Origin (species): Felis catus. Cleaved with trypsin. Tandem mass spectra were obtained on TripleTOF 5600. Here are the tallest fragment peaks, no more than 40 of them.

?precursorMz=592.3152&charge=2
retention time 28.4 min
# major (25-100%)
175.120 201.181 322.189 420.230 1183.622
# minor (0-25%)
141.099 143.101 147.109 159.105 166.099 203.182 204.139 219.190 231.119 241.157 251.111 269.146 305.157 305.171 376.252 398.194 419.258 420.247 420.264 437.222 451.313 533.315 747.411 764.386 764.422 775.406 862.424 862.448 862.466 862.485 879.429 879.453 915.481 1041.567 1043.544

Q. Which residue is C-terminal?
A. It is arginine (R).

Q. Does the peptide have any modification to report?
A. Yes. The peptide carries the following: an iTRAQ 8-plex tag on the N-terminus.

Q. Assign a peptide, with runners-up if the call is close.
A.
#1 (+304.21)-DLVDDFR (firm)

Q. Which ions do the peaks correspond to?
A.
- y1, 175.12
- y2-NH3, 305.16
- y2, 322.19
- b1, 420.25
- y3, 437.22
- b2, 533.32
- b4, 747.41
- y6, 764.39
- b5, 862.45
- parent, 1183.62

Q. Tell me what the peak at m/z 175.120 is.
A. The peak at m/z 175.120 is assigned to y1, which represents the last residue (R), charge 1+.

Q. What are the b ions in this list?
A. b1, b2, b4 and b5.

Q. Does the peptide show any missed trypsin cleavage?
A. None.

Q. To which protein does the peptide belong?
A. RAD50 interactor 1 (RINT1, A0ABI7XJT2), residues 511 to 517.